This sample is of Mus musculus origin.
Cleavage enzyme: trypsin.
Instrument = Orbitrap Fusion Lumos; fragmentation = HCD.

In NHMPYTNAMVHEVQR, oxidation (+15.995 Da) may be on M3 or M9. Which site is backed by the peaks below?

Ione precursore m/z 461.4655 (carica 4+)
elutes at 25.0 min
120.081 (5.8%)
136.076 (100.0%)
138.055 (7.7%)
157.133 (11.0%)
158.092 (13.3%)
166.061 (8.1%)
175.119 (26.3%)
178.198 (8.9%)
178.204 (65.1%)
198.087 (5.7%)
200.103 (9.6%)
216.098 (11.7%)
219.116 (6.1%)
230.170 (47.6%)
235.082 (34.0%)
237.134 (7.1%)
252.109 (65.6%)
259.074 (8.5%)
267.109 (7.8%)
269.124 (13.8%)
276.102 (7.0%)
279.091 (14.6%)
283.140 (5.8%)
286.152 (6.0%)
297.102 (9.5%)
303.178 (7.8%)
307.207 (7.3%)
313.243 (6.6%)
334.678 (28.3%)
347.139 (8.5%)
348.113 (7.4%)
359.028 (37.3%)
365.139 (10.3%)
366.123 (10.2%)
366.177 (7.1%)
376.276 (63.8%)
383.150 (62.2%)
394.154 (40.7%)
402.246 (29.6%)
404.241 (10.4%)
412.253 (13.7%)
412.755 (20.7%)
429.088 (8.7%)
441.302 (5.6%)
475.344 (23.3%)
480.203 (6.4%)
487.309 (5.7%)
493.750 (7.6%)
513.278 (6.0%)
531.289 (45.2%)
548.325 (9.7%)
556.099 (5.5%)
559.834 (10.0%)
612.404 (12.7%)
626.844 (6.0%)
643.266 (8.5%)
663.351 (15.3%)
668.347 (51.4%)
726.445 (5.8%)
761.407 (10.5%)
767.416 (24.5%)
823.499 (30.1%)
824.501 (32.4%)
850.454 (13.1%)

b3 at 383.150, b4 at 480.203 and b5 at 643.266 can be explained by M9 but not by M3. With the modification at M9, the peptide reads NHMPYTNAM[Oxidation]VHEVQR.

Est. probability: 0.99
Ion assignments: 136.076 imm Y, 158.092 y1-NH3, 175.119 y1, 198.087 int(TN-H2O), 216.098 int(TN), 235.082 b2-NH3, 237.134 int(VH), 252.109 b2, 267.109 int(HE), 286.152 y2-NH3, 303.178 y2, 334.678 y5²⁺, 365.139 b3-H2O, 366.123 b3-NH3, 366.177 int(VHE), 383.150 b3, 402.246 y3, 480.203 b4, 513.278 y4-H2O, 531.289 y4, 643.266 b5, 668.347 y5, 767.416 y6, 850.454 y7-CH4SO